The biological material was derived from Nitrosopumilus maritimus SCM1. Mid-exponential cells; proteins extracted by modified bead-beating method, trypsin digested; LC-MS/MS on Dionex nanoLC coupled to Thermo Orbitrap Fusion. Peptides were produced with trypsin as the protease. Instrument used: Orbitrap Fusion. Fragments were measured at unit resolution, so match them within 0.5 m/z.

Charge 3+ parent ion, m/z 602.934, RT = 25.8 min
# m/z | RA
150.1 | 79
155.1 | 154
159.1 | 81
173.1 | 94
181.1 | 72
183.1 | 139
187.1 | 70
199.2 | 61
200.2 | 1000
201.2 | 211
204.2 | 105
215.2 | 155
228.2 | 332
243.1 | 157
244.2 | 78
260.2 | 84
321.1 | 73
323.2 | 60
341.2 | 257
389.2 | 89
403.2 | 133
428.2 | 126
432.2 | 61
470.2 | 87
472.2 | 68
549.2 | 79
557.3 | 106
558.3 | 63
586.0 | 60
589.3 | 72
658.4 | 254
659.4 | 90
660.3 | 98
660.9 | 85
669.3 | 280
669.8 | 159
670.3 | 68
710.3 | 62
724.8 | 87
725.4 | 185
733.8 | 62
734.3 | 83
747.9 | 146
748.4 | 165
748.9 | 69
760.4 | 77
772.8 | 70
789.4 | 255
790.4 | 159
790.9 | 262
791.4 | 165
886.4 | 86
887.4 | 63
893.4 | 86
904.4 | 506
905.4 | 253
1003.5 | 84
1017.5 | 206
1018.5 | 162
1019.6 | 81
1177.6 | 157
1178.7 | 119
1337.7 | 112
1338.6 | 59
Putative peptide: NILEC[Carbamidomethyl]C[Carbamidomethyl]LDMTESHGK
Estimated confidence: firm, 99%
Chemical formula: C72H119N21O27S3
Monoisotopic mass: 1805.7746 Da
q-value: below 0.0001
Explained peaks: y2 at 204.2, y4 at 428.2, y5 at 557.3, y6 at 658.4, y7 at 789.4, y8 at 904.4, y9 at 1017.5, y10 at 1177.6, y10 2+ at 589.3, y11 at 1337.7, y11 2+ at 669.3, b2 at 228.2, b4 at 470.2, y2-NH3 at 187.1, y11-H2O 2+ at 660.3, a2 at 200.2, y3 or b3 at 341.2, b12-H2O 2+ or y12-H2O 2+ at 724.8, y8-H2O or b7-NH3 at 886.4, y6 isotope at 659.4, y8 isotope at 905.4, y10 isotope at 1178.7, y11 isotope at 1338.6